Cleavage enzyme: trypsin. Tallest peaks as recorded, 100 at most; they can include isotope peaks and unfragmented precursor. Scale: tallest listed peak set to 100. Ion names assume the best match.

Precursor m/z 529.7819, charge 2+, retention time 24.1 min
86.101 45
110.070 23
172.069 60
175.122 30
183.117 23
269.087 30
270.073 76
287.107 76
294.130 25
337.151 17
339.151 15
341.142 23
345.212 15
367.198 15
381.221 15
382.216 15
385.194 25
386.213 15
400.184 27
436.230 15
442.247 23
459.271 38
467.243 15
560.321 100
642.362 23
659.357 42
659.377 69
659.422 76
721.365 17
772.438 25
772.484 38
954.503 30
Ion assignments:
  175.122 y1
  459.271 y4
  560.321 y5
  659.377 y6
  772.484 y7
  172.069 b2
  400.184 b4
  442.247 y4-NH3
  642.362 y6-NH3
  269.087 b3-H2O
  270.073 b3-NH3
Peptide: NGDIVTGQVR (0.99)
Molecular formula: C43H75N15O16; Calculated monoisotopic mass: 1057.5516 Da; Matched intensity: 48%; Cleavages seen: 6 of 9; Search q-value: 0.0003; Source protein: Transcription termination factor Rho (rho, P56466); Position in protein: 115-124